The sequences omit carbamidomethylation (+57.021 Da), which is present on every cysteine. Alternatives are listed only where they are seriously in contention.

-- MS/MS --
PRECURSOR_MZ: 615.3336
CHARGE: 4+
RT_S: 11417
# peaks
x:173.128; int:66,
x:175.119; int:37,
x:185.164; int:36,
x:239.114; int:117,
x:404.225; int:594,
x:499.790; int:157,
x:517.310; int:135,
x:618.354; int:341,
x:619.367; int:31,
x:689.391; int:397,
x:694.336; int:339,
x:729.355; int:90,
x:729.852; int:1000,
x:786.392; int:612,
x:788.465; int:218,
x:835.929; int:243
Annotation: y1 +R 175.119, y4 +GTA 404.225, y5 +L 517.310, y6 +T 618.354, y7 +A 689.391, y8 +V 788.465, b2 +TH 239.114, b13(2+) 694.336, b14(2+) +A 729.852, b15(2+) +L 786.392, b16(2+) +V 835.929
Match: THGSALFTRGETQ[Deamidated]ALVVATLGTAR [favoured, 75%]

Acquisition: Taxon: Pseudomonas putida KT2440. Protease for the digest: trypsin. Tandem mass spectra were obtained on LTQ Orbitrap XL.